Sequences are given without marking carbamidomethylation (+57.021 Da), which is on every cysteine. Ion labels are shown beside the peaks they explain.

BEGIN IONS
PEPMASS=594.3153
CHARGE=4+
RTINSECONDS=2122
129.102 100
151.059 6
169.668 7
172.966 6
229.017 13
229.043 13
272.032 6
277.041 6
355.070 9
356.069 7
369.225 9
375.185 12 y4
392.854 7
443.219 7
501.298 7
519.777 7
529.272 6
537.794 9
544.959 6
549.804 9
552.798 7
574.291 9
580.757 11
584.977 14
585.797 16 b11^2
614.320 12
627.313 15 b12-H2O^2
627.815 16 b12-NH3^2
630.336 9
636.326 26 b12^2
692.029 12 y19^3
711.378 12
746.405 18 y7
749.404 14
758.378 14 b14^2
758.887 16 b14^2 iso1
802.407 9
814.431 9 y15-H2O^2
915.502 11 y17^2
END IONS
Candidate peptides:
1. KATPM[+15.9949]PSRPSTTPFIDKKPTSA	90%
Mods: oxidation on M5
Calculated mass: 2373.2362 Da
Error: -1.7 ppm
Share of listed intensity explained: 33%
Backbone bonds with an ion: 7 of 21
Neutral mass: 2373.232 Da

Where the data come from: Species: Homo sapiens. Experimental condition: material: frontal cortex; clinical group: Alzheimer's disease. Cleaved with Lys-N. For these measurements the instrument was Orbitrap Eclipse and fragmentation was done by HCD.